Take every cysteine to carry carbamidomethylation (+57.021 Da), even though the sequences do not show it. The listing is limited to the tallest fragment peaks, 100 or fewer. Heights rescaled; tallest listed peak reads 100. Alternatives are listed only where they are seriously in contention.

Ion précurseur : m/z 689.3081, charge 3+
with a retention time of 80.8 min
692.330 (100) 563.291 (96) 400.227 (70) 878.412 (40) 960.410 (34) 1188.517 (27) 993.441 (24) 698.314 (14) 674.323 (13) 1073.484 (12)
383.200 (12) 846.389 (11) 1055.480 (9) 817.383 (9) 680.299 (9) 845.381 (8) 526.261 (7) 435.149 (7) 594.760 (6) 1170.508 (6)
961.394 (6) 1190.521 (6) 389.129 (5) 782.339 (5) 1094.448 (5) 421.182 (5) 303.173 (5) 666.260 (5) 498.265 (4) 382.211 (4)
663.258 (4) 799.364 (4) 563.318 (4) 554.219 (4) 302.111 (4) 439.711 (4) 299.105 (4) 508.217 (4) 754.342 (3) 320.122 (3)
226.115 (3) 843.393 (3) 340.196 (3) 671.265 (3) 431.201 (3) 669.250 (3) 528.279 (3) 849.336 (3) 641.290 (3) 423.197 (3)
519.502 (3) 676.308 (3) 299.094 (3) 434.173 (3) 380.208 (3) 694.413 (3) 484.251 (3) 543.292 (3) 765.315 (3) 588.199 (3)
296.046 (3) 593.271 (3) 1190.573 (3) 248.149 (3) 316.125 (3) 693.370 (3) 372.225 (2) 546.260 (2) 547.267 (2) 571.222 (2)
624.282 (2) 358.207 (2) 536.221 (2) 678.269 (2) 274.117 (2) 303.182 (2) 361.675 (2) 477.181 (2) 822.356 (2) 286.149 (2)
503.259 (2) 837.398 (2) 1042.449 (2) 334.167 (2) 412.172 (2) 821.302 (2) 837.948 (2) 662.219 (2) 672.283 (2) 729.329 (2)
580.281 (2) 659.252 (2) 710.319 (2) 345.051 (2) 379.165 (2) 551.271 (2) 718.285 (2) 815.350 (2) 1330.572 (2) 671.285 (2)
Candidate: KYSFDGFDLDWEYPAGR (near certain, 99%)
Mods: none; Molecular formula: C97H128N22O29; Precursor mass error: -9.3 ppm; Explained intensity: 71%; Bonds covered: 11 of 16; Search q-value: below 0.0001; Protein match: chitinase (LOC116043514, A0A8D0AGS5); Location: 129-145
Explained peaks: 692.33 is y6, 563.29 is y5, 400.23 is y4, 878.41 is y7, 960.41 is b8, 1188.52 is b10, 993.44 is y8, 698.31 is b6, 674.32 is y6-18, 1073.48 is b9, 383.20 is y4-17, 1055.48 is b9-18, 817.38 is a7, 680.30 is b6-18, 845.38 is b7, 526.26 is b4, 435.15 is DGFD internal, 594.76 is b10^2, 1170.51 is b10-18, 302.11 is DW internal, 439.71 is y7^2, 320.12 is FDG internal, 431.20 is y7-17^2, 641.29 is b5, 423.20 is b7^2, 676.31 is y11-17^2, 316.13 is WE internal, 546.26 is y5-17, 274.12 is DW-28 internal, 303.18 is y3, 286.15 is y3-17

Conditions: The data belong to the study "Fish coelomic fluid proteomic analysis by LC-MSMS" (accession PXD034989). The digest was prepared with trypsin. Source instrument: timsTOF Pro.